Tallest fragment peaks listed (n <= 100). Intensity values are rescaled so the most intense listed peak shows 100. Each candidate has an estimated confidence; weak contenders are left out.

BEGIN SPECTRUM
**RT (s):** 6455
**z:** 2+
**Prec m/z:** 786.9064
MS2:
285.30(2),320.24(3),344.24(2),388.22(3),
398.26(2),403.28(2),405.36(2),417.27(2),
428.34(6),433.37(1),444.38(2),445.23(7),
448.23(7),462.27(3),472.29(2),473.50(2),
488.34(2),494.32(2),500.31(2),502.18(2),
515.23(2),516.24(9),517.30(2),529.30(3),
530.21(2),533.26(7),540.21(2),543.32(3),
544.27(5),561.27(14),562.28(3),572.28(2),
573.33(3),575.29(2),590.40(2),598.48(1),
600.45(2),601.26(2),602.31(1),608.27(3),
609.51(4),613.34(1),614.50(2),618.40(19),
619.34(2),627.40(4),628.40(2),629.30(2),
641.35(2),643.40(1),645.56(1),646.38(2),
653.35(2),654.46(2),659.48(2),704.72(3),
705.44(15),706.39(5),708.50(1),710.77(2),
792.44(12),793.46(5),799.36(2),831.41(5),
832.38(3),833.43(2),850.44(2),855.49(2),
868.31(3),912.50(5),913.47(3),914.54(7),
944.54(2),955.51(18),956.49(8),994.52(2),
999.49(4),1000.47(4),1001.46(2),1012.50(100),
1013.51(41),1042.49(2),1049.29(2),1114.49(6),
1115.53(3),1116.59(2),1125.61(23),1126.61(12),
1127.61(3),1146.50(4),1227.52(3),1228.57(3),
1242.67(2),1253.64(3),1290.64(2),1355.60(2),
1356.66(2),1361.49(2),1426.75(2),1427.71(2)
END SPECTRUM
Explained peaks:
y5 608.27
y6 705.44
y7 792.44
y8 955.51
y9 1012.50
y10 1125.61
y11 1253.64
y11 2+ 627.40
b3 320.24
b4 448.23
b5 561.27
b6 618.40
b8 868.31
b11 1242.67
b12 1355.60
y9-H2O 994.52
b5-H2O 543.32
b5-NH3 544.27
b6-H2O 600.45
a5 533.26
b5 isotope 562.28
b6 isotope 619.34
y6 isotope 706.39
y7 isotope 793.46
y8 isotope 956.49
y9 isotope 1013.51
y10 isotope 1126.61
b12 isotope 1356.66
Call: YGVQIGYSPNYLAK (confidence 99%)
Elemental formula: C74H109N17O21; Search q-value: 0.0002; Taxon: Bdellovibrio bacteriovorus; Precursor neutral mass: 1571.798 Da; Stretches of unproven order: Y1-V3, N10-Y11, A13-K14

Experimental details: Recorded for this sample: organism: Bdellovibrio bacteriovorus; material: cells; extract: sucrose gradient top fraction (soluble cytosolic proteins); method: LTQ Orbitrap Velos, CID, 120 min stepped gradient. Protein digestion was performed with trypsin. Fragmented by CID. Fragment tolerance: 0.5 m/z.